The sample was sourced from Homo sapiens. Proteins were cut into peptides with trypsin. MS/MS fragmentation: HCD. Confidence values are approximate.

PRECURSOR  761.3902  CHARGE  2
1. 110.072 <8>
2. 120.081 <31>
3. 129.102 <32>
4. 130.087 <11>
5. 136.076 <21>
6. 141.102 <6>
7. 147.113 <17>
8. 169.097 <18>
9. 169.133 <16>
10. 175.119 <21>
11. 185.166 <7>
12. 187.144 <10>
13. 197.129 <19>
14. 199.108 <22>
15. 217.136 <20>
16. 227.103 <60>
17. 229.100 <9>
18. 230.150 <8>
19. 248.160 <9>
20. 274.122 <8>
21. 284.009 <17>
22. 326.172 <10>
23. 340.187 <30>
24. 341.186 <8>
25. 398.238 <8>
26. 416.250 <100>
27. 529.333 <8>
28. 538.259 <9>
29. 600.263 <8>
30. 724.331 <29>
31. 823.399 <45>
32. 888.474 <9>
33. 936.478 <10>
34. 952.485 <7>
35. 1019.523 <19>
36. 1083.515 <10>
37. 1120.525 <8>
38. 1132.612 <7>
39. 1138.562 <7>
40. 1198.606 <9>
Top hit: VPELM[+15.9949]EMFLPATK
Chance of being right: 55%
Could also be: VPELMEM[+15.9949]FLPATK 45%
Protein: AP-1 complex subunit gamma-1 (AP1G1, O43747)
Residues: 168-180
Observed mass: 1520.766 Da
Explained peaks (first sequence):
y1 +K	147.113
y2 +T	248.160
y4 +PA	416.250
y5 +L	529.333
y8 +EMF	936.478
y9 +M[+15.9949]	1083.515
b2 +VP	197.129
b3 +E	326.172
y1-H2O	129.102
y1-NH3	130.087
y2-H2O	230.150
y4-H2O	398.238
y9-CH4SO	1019.523
y10-CH4SO	1132.612
a2	169.133
int. PEL	340.187
imm. F	120.081